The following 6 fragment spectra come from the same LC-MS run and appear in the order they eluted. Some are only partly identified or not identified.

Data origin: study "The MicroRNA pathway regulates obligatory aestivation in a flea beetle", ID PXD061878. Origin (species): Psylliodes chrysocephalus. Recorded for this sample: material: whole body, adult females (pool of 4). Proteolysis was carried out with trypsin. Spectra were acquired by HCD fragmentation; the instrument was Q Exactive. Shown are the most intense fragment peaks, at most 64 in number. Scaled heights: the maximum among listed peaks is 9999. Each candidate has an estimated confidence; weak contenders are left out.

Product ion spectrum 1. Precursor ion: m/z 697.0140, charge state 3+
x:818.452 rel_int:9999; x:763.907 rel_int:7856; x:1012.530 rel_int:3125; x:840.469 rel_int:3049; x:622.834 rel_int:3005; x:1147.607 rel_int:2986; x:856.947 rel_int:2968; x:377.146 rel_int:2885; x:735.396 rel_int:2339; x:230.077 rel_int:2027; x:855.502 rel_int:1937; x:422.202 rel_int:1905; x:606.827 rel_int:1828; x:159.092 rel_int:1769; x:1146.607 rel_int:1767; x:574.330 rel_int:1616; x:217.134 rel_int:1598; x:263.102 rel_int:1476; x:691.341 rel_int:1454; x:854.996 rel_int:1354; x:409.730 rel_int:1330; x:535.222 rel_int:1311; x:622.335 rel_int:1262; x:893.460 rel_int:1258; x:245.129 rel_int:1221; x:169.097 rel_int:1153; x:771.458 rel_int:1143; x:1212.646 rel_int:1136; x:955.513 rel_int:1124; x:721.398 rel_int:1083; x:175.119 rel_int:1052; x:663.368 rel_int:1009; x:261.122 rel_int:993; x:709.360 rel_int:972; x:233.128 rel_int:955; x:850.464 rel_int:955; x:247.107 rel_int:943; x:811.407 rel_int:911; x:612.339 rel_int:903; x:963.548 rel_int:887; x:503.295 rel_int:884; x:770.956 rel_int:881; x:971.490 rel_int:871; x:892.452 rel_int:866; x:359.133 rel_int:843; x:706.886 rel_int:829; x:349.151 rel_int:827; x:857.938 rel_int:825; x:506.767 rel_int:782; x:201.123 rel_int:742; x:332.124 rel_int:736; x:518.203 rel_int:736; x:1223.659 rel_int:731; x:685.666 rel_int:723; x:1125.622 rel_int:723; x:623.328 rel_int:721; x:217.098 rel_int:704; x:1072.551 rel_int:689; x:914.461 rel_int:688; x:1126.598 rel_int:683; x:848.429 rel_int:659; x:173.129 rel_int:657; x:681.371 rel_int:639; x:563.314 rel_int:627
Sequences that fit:
- FN(+0.98)NWGGSLSIGHPFAATGVR (0.75)
- FNN(+0.98)WGGSLSIGHPFAATGVR (0.25)
The peaks do not settle the modification site.
Peak identities, taking the likeliest candidate:
x:818.452 rel_int:9999 label:y8; x:763.907 rel_int:7856 label:y16^2; x:1012.530 rel_int:3125 label:y10; x:840.469 rel_int:3049 label:?; x:622.834 rel_int:3005 label:?; x:1147.607 rel_int:2986 label:?; x:856.947 rel_int:2968 label:y17^2; x:377.146 rel_int:2885 label:b3; x:735.396 rel_int:2339 label:y15^2; x:230.077 rel_int:2027 label:internal N(+0.98)N; x:855.502 rel_int:1937 label:?; x:422.202 rel_int:1905 label:?; x:606.827 rel_int:1828 label:y12^2; x:159.092 rel_int:1769 label:Imm-W; x:1146.607 rel_int:1767 label:?; x:574.330 rel_int:1616 label:y6; x:217.134 rel_int:1598 label:internal PF-CO; x:263.102 rel_int:1476 label:b2; x:691.341 rel_int:1454 label:p-NH3^3; x:854.996 rel_int:1354 label:?; x:409.730 rel_int:1330 label:y8^2; x:535.222 rel_int:1311 label:?; x:622.335 rel_int:1262 label:?; x:893.460 rel_int:1258 label:?; x:245.129 rel_int:1221 label:internal PF; x:169.097 rel_int:1153 label:?; x:771.458 rel_int:1143 label:?; x:1212.646 rel_int:1136 label:y12; x:955.513 rel_int:1124 label:y9; x:721.398 rel_int:1083 label:y7; x:175.119 rel_int:1052 label:y1; x:663.368 rel_int:1009 label:y13^2; x:261.122 rel_int:993 label:?; x:709.360 rel_int:972 label:?; x:233.128 rel_int:955 label:?; x:850.464 rel_int:955 label:?; x:247.107 rel_int:943 label:?; x:811.407 rel_int:911 label:?; x:612.339 rel_int:903 label:?; x:963.548 rel_int:887 label:?; x:503.295 rel_int:884 label:y5; x:770.956 rel_int:881 label:?; x:971.490 rel_int:871 label:y19^2; x:892.452 rel_int:866 label:?; x:359.133 rel_int:843 label:b3-H2O; x:706.886 rel_int:829 label:y14^2; x:349.151 rel_int:827 label:a3; x:857.938 rel_int:825 label:?; x:506.767 rel_int:782 label:y10^2; x:201.123 rel_int:742 label:internal SL; x:332.124 rel_int:736 label:?; x:518.203 rel_int:736 label:?; x:1223.659 rel_int:731 label:?; x:685.666 rel_int:723 label:?; x:1125.622 rel_int:723 label:y11; x:623.328 rel_int:721 label:?; x:217.098 rel_int:704 label:?; x:1072.551 rel_int:689 label:?; x:914.461 rel_int:688 label:?; x:1126.598 rel_int:683 label:?; x:848.429 rel_int:659 label:y17-NH3^2; x:173.129 rel_int:657 label:internal SL-CO; x:681.371 rel_int:639 label:?; x:563.314 rel_int:627 label:y11^2

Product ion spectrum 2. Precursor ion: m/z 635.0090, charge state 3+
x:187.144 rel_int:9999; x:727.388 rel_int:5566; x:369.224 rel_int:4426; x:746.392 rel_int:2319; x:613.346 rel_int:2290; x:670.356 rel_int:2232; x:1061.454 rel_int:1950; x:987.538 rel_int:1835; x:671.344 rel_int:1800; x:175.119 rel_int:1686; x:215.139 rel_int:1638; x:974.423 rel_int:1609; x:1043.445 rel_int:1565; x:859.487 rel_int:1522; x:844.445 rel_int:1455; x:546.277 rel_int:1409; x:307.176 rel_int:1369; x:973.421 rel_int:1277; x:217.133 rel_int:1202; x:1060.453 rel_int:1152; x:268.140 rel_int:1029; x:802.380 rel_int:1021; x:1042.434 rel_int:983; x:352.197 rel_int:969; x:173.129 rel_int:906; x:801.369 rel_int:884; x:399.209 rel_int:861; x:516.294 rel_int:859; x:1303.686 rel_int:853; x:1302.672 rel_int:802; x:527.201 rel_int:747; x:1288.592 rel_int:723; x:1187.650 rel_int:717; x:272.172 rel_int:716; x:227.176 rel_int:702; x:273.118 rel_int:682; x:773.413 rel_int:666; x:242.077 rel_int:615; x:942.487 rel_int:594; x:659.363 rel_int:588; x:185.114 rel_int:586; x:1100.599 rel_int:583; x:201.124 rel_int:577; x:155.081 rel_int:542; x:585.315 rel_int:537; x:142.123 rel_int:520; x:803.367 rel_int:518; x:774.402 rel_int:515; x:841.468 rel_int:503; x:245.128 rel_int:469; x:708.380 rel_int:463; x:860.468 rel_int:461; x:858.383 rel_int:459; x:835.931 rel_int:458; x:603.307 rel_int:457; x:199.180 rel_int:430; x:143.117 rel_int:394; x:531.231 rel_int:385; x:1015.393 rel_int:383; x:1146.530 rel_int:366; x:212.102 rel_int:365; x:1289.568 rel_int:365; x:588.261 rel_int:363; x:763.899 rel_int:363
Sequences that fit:
- TIGSQLDSIQLSIFSHR selected as M+1 (0.99)
Formula: C83H136N24O27 | Residues whose order the peaks leave open: T1-I2, G3-Q5, S15-H16
Peak identities:
x:187.144 rel_int:9999 label:a2; x:727.388 rel_int:5566 label:?; x:369.224 rel_int:4426 label:?; x:746.392 rel_int:2319 label:y6; x:613.346 rel_int:2290 label:?; x:670.356 rel_int:2232 label:?; x:1061.454 rel_int:1950 label:?; x:987.538 rel_int:1835 label:y8; x:671.344 rel_int:1800 label:?; x:175.119 rel_int:1686 label:y1; x:215.139 rel_int:1638 label:b2; x:974.423 rel_int:1609 label:?; x:1043.445 rel_int:1565 label:?; x:859.487 rel_int:1522 label:y7; x:844.445 rel_int:1455 label:y15^2; x:546.277 rel_int:1409 label:y4; x:307.176 rel_int:1369 label:?; x:973.421 rel_int:1277 label:?; x:217.133 rel_int:1202 label:?; x:1060.453 rel_int:1152 label:?; x:268.140 rel_int:1029 label:?; x:802.380 rel_int:1021 label:b8; x:1042.434 rel_int:983 label:?; x:352.197 rel_int:969 label:?; x:173.129 rel_int:906 label:?; x:801.369 rel_int:884 label:?; x:399.209 rel_int:861 label:y3; x:516.294 rel_int:859 label:?; x:1303.686 rel_int:853 label:y11 M+1; x:1302.672 rel_int:802 label:y11; x:527.201 rel_int:747 label:?; x:1288.592 rel_int:723 label:?; x:1187.650 rel_int:717 label:y10; x:272.172 rel_int:716 label:?; x:227.176 rel_int:702 label:?; x:273.118 rel_int:682 label:internal GSQ; x:773.413 rel_int:666 label:?; x:242.077 rel_int:615 label:?; x:942.487 rel_int:594 label:?; x:659.363 rel_int:588 label:y5; x:185.114 rel_int:586 label:?; x:1100.599 rel_int:583 label:y9; x:201.124 rel_int:577 label:?; x:155.081 rel_int:542 label:?; x:585.315 rel_int:537 label:y10-H2O^2; x:142.123 rel_int:520 label:?; x:803.367 rel_int:518 label:?; x:774.402 rel_int:515 label:a8; x:841.468 rel_int:503 label:y7-H2O; x:245.128 rel_int:469 label:?; x:708.380 rel_int:463 label:y12^2; x:860.468 rel_int:461 label:?; x:858.383 rel_int:459 label:?; x:835.931 rel_int:458 label:y15-NH3^2; x:603.307 rel_int:457 label:?; x:199.180 rel_int:430 label:?; x:143.117 rel_int:394 label:?; x:531.231 rel_int:385 label:?; x:1015.393 rel_int:383 label:?; x:1146.530 rel_int:366 label:?; x:212.102 rel_int:365 label:?; x:1289.568 rel_int:365 label:?; x:588.261 rel_int:363 label:?; x:763.899 rel_int:363 label:y13-NH3^2

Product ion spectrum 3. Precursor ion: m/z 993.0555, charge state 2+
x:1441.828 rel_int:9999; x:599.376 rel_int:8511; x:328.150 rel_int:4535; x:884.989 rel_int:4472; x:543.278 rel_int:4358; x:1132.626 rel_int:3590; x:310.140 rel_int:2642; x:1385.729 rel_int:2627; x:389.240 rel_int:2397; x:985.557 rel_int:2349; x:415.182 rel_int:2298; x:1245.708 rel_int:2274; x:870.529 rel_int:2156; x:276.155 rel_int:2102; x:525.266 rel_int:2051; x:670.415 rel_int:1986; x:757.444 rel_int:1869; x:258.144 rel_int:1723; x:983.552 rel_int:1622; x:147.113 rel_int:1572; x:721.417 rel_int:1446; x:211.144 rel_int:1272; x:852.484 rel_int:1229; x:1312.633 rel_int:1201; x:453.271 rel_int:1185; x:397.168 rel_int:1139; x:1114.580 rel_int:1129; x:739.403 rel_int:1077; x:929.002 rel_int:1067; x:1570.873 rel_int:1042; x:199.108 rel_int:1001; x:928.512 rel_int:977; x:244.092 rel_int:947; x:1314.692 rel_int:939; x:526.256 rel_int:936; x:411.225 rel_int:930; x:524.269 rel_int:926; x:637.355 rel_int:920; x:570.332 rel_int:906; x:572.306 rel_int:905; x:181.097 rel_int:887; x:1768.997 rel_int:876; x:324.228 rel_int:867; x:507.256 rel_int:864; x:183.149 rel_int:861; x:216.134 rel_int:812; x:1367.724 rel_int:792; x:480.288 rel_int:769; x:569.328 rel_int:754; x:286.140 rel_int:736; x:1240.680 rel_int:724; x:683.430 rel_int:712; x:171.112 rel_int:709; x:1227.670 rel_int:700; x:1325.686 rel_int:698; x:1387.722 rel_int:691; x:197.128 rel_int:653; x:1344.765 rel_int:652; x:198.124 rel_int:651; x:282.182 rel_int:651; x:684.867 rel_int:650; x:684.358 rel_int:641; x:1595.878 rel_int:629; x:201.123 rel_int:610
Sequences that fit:
- KSPTEPVLFDLSAPLLEK selected as M+1 (0.99)
Formula: C92H150N20O28 | Residues whose order the peaks leave open: P3-T4, P14-L15
Peak identities:
x:1441.828 rel_int:9999 label:y13; x:599.376 rel_int:8511 label:y5; x:328.150 rel_int:4535 label:internal PTE; x:884.989 rel_int:4472 label:y16^2; x:543.278 rel_int:4358 label:b5; x:1132.626 rel_int:3590 label:y10; x:310.140 rel_int:2642 label:internal PTE-H2O; x:1385.729 rel_int:2627 label:b13; x:389.240 rel_int:2397 label:y3; x:985.557 rel_int:2349 label:y9; x:415.182 rel_int:2298 label:internal SPTE; x:1245.708 rel_int:2274 label:y11; x:870.529 rel_int:2156 label:y8; x:276.155 rel_int:2102 label:y2; x:525.266 rel_int:2051 label:b5-H2O; x:670.415 rel_int:1986 label:y6; x:757.444 rel_int:1869 label:y7; x:258.144 rel_int:1723 label:y2-H2O; x:983.552 rel_int:1622 label:p-H2O^2; x:147.113 rel_int:1572 label:y1; x:721.417 rel_int:1446 label:y13^2; x:211.144 rel_int:1272 label:internal PL; x:852.484 rel_int:1229 label:b8; x:1312.633 rel_int:1201 label:?; x:453.271 rel_int:1185 label:internal PLLE; x:397.168 rel_int:1139 label:?; x:1114.580 rel_int:1129 label:b10; x:739.403 rel_int:1077 label:b7; x:929.002 rel_int:1067 label:?; x:1570.873 rel_int:1042 label:y14; x:199.108 rel_int:1001 label:b2-NH3; x:928.512 rel_int:977 label:y17^2; x:244.092 rel_int:947 label:?; x:1314.692 rel_int:939 label:b12; x:526.256 rel_int:936 label:b5-NH3; x:411.225 rel_int:930 label:?; x:524.269 rel_int:926 label:internal PTEPV; x:637.355 rel_int:920 label:internal PTEPVL; x:570.332 rel_int:906 label:?; x:572.306 rel_int:905 label:internal PVLFD; x:181.097 rel_int:887 label:?; x:1768.997 rel_int:876 label:?; x:324.228 rel_int:867 label:internal PLL; x:507.256 rel_int:864 label:?; x:183.149 rel_int:861 label:internal PL-CO; x:216.134 rel_int:812 label:b2; x:1367.724 rel_int:792 label:b13-H2O; x:480.288 rel_int:769 label:?; x:569.328 rel_int:754 label:?; x:286.140 rel_int:736 label:internal SPT; x:1240.680 rel_int:724 label:?; x:683.430 rel_int:712 label:?; x:171.112 rel_int:709 label:?; x:1227.670 rel_int:700 label:b11; x:1325.686 rel_int:698 label:?; x:1387.722 rel_int:691 label:?; x:197.128 rel_int:653 label:internal PV; x:1344.765 rel_int:652 label:y12; x:198.124 rel_int:651 label:b2-H2O; x:282.182 rel_int:651 label:internal APL; x:684.867 rel_int:650 label:?; x:684.358 rel_int:641 label:b13-H2O^2; x:1595.878 rel_int:629 label:b15; x:201.123 rel_int:610 label:internal LS

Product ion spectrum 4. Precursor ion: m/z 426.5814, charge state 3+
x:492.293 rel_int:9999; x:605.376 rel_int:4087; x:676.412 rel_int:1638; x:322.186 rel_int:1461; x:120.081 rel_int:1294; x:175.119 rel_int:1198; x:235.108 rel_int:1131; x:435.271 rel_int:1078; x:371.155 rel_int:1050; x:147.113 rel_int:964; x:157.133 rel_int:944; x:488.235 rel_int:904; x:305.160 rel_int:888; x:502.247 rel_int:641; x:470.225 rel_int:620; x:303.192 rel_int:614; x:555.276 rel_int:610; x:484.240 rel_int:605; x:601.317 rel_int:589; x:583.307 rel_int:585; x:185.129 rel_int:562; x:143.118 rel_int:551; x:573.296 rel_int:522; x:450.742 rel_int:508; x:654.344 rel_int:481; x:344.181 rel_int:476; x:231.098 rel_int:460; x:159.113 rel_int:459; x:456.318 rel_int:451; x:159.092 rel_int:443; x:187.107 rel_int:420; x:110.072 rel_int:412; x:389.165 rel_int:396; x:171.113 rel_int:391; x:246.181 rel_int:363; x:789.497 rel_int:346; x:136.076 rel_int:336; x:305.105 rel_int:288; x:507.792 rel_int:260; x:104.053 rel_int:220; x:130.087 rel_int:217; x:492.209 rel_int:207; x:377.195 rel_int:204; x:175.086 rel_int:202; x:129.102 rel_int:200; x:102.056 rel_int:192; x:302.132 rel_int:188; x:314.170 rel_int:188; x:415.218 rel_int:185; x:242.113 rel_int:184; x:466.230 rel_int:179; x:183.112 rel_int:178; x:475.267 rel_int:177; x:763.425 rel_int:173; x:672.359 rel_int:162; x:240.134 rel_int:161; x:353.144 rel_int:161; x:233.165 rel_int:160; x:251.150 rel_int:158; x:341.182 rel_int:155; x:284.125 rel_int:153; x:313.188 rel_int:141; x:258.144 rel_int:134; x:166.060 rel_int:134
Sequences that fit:
- VSATELALGLFR selected as M+1 (0.99)
Formula: C58H97N15O17 | Residues whose order the peaks leave open: V1-S2, T4-E5
Peak identities:
x:492.293 rel_int:9999 label:y4; x:605.376 rel_int:4087 label:y5; x:676.412 rel_int:1638 label:y6; x:322.186 rel_int:1461 label:y2; x:120.081 rel_int:1294 label:Imm-F; x:175.119 rel_int:1198 label:y1; x:235.108 rel_int:1131 label:?; x:435.271 rel_int:1078 label:y3; x:371.155 rel_int:1050 label:?; x:147.113 rel_int:964 label:?; x:157.133 rel_int:944 label:internal LA-CO; x:488.235 rel_int:904 label:b5; x:305.160 rel_int:888 label:y2-NH3; x:502.247 rel_int:641 label:?; x:470.225 rel_int:620 label:b5-H2O; x:303.192 rel_int:614 label:y5^2; x:555.276 rel_int:610 label:?; x:484.240 rel_int:605 label:?; x:601.317 rel_int:589 label:b6; x:583.307 rel_int:585 label:b6-H2O; x:185.129 rel_int:562 label:internal LA; x:143.118 rel_int:551 label:internal LG-CO; x:573.296 rel_int:522 label:?; x:450.742 rel_int:508 label:?; x:654.344 rel_int:481 label:b7-H2O; x:344.181 rel_int:476 label:internal TEL; x:231.098 rel_int:460 label:internal TE; x:159.113 rel_int:459 label:a2; x:456.318 rel_int:451 label:?; x:159.092 rel_int:443 label:?; x:187.107 rel_int:420 label:b2; x:110.072 rel_int:412 label:?; x:389.165 rel_int:396 label:internal SATE; x:171.113 rel_int:391 label:internal LG; x:246.181 rel_int:363 label:?; x:789.497 rel_int:346 label:y7; x:136.076 rel_int:336 label:?; x:305.105 rel_int:288 label:?; x:507.792 rel_int:260 label:?; x:104.053 rel_int:220 label:?; x:130.087 rel_int:217 label:?; x:492.209 rel_int:207 label:?; x:377.195 rel_int:204 label:?; x:175.086 rel_int:202 label:?; x:129.102 rel_int:200 label:?; x:102.056 rel_int:192 label:Imm-E; x:302.132 rel_int:188 label:internal ATE; x:314.170 rel_int:188 label:internal ELA; x:415.218 rel_int:185 label:internal ATEL; x:242.113 rel_int:184 label:?; x:466.230 rel_int:179 label:?; x:183.112 rel_int:178 label:?; x:475.267 rel_int:177 label:y4-NH3; x:763.425 rel_int:173 label:?; x:672.359 rel_int:162 label:b7; x:240.134 rel_int:161 label:b3-H2O; x:353.144 rel_int:161 label:?; x:233.165 rel_int:160 label:?; x:251.150 rel_int:158 label:?; x:341.182 rel_int:155 label:b4-H2O; x:284.125 rel_int:153 label:internal ATE-H2O; x:313.188 rel_int:141 label:?; x:258.144 rel_int:134 label:b3; x:166.060 rel_int:134 label:?

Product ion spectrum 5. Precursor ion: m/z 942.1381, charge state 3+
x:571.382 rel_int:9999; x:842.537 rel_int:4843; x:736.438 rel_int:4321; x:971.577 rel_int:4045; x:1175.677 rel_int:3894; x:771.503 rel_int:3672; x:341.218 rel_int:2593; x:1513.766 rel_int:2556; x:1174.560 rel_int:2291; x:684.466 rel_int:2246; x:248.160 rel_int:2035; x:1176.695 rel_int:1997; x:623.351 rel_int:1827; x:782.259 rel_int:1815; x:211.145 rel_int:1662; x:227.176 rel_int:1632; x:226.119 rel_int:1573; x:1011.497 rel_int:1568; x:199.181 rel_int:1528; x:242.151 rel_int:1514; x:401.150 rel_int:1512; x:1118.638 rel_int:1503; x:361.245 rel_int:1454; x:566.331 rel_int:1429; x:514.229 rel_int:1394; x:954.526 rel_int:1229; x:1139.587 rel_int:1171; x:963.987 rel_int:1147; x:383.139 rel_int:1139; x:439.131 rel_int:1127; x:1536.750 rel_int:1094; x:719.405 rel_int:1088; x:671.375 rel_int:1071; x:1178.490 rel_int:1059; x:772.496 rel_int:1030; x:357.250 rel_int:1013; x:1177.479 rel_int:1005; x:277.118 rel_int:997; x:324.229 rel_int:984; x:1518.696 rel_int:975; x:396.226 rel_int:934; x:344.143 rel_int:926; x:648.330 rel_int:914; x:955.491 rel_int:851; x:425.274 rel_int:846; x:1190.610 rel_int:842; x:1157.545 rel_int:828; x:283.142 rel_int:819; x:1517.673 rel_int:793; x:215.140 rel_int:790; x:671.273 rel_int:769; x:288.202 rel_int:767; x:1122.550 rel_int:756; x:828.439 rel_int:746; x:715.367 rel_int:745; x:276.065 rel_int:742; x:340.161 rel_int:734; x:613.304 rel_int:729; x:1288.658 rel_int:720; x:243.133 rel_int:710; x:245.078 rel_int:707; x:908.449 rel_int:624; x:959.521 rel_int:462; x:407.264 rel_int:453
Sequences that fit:
- IINPQGIC(+57.02)DYIDDMGFEASLPLLTK selected as M+1 (0.99)
Formula: C126H199N29O40S2 | Residues whose order the peaks leave open: P4-Q5, C8-D9, D12-M14, P21-L22, T24-K25
Peak identities:
x:571.382 rel_int:9999 label:y5; x:842.537 rel_int:4843 label:y8; x:736.438 rel_int:4321 label:b7; x:971.577 rel_int:4045 label:y9; x:1175.677 rel_int:3894 label:y11; x:771.503 rel_int:3672 label:y7; x:341.218 rel_int:2593 label:b3; x:1513.766 rel_int:2556 label:?; x:1174.560 rel_int:2291 label:b10; x:684.466 rel_int:2246 label:y6; x:248.160 rel_int:2035 label:y2; x:1176.695 rel_int:1997 label:?; x:623.351 rel_int:1827 label:b6; x:782.259 rel_int:1815 label:?; x:211.145 rel_int:1662 label:internal LP; x:227.176 rel_int:1632 label:b2; x:226.119 rel_int:1573 label:internal PQ; x:1011.497 rel_int:1568 label:b9; x:199.181 rel_int:1528 label:a2; x:242.151 rel_int:1514 label:?; x:401.150 rel_int:1512 label:?; x:1118.638 rel_int:1503 label:y10; x:361.245 rel_int:1454 label:y3; x:566.331 rel_int:1429 label:b5; x:514.229 rel_int:1394 label:?; x:954.526 rel_int:1229 label:?; x:1139.587 rel_int:1171 label:?; x:963.987 rel_int:1147 label:?; x:383.139 rel_int:1139 label:?; x:439.131 rel_int:1127 label:internal C(+57.02)DY; x:1536.750 rel_int:1094 label:y14; x:719.405 rel_int:1088 label:b7-NH3; x:671.375 rel_int:1071 label:?; x:1178.490 rel_int:1059 label:?; x:772.496 rel_int:1030 label:?; x:357.250 rel_int:1013 label:?; x:1177.479 rel_int:1005 label:?; x:277.118 rel_int:997 label:internal FE; x:324.229 rel_int:984 label:internal LPL; x:1518.696 rel_int:975 label:?; x:396.226 rel_int:934 label:internal PQGI; x:344.143 rel_int:926 label:internal IDD; x:648.330 rel_int:914 label:?; x:955.491 rel_int:851 label:?; x:425.274 rel_int:846 label:internal PLLT; x:1190.610 rel_int:842 label:?; x:1157.545 rel_int:828 label:?; x:283.142 rel_int:819 label:internal PQG; x:1517.673 rel_int:793 label:?; x:215.140 rel_int:790 label:internal LT; x:671.273 rel_int:769 label:?; x:288.202 rel_int:767 label:?; x:1122.550 rel_int:756 label:?; x:828.439 rel_int:746 label:?; x:715.367 rel_int:745 label:?; x:276.065 rel_int:742 label:internal C(+57.02)D; x:340.161 rel_int:734 label:internal NPQ; x:613.304 rel_int:729 label:?; x:1288.658 rel_int:720 label:?; x:243.133 rel_int:710 label:?; x:245.078 rel_int:707 label:?; x:908.449 rel_int:624 label:?; x:959.521 rel_int:462 label:?; x:407.264 rel_int:453 label:?

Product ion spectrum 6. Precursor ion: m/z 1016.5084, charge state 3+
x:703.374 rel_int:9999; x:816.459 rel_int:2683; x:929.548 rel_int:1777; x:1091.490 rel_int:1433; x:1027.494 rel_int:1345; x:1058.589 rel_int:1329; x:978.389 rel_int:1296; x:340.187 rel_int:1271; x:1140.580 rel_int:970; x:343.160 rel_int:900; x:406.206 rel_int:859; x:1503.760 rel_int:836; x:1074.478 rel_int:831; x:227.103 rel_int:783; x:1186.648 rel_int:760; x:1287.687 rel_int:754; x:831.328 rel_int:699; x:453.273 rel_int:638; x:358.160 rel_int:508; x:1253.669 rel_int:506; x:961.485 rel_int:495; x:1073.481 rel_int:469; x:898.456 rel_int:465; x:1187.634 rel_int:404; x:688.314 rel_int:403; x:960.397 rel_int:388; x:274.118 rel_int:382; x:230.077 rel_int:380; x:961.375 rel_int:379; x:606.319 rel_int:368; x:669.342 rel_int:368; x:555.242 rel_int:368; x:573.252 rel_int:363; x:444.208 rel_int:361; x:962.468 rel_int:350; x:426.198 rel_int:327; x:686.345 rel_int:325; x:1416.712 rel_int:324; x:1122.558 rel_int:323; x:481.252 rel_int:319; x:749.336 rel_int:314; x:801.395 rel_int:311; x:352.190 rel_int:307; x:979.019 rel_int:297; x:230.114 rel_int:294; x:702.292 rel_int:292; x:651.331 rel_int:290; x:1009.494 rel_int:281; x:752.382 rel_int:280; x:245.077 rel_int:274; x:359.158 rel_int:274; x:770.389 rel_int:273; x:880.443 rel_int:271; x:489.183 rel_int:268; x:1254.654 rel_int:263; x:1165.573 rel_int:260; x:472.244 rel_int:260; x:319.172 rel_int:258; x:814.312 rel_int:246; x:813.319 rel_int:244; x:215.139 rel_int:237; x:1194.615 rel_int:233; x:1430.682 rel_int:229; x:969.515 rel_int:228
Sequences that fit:
- NDLTEEEFIPEIISETQELLPSISGSR selected as M+1 (0.99)
Formula: C132H212N32O50 | Residues whose order the peaks leave open: N1-D2, P10-I12, S22-I23, G25-R27
Peak identities:
x:703.374 rel_int:9999 label:y7; x:816.459 rel_int:2683 label:y8; x:929.548 rel_int:1777 label:y9; x:1091.490 rel_int:1433 label:b9; x:1027.494 rel_int:1345 label:?; x:1058.589 rel_int:1329 label:y10; x:978.389 rel_int:1296 label:b8; x:340.187 rel_int:1271 label:internal IPE; x:1140.580 rel_int:970 label:?; x:343.160 rel_int:900 label:b3; x:406.206 rel_int:859 label:y4; x:1503.760 rel_int:836 label:y14; x:1074.478 rel_int:831 label:b9-NH3; x:227.103 rel_int:783 label:internal PE; x:1186.648 rel_int:760 label:y11; x:1287.687 rel_int:754 label:y12; x:831.328 rel_int:699 label:b7; x:453.273 rel_int:638 label:internal IPEI; x:358.160 rel_int:508 label:?; x:1253.669 rel_int:506 label:?; x:961.485 rel_int:495 label:?; x:1073.481 rel_int:469 label:b9-H2O; x:898.456 rel_int:465 label:?; x:1187.634 rel_int:404 label:?; x:688.314 rel_int:403 label:?; x:960.397 rel_int:388 label:b8-H2O; x:274.118 rel_int:382 label:?; x:230.077 rel_int:380 label:b2; x:961.375 rel_int:379 label:b8-NH3; x:606.319 rel_int:368 label:y6; x:669.342 rel_int:368 label:internal PEIISE; x:555.242 rel_int:368 label:b5-H2O; x:573.252 rel_int:363 label:b5; x:444.208 rel_int:361 label:b4; x:962.468 rel_int:350 label:?; x:426.198 rel_int:327 label:b4-H2O; x:686.345 rel_int:325 label:y7-NH3; x:1416.712 rel_int:324 label:y13; x:1122.558 rel_int:323 label:?; x:481.252 rel_int:319 label:?; x:749.336 rel_int:314 label:?; x:801.395 rel_int:311 label:?; x:352.190 rel_int:307 label:y7^2; x:979.019 rel_int:297 label:?; x:230.114 rel_int:294 label:internal TQ; x:702.292 rel_int:292 label:b6; x:651.331 rel_int:290 label:?; x:1009.494 rel_int:281 label:?; x:752.382 rel_int:280 label:y14^2; x:245.077 rel_int:274 label:?; x:359.158 rel_int:274 label:internal ETQ; x:770.389 rel_int:273 label:?; x:880.443 rel_int:271 label:?; x:489.183 rel_int:268 label:internal TEEE; x:1254.654 rel_int:263 label:?; x:1165.573 rel_int:260 label:?; x:472.244 rel_int:260 label:?; x:319.172 rel_int:258 label:y3; x:814.312 rel_int:246 label:b7-NH3; x:813.319 rel_int:244 label:b7-H2O; x:215.139 rel_int:237 label:internal LT; x:1194.615 rel_int:233 label:?; x:1430.682 rel_int:229 label:b12; x:969.515 rel_int:228 label:y18-H2O^2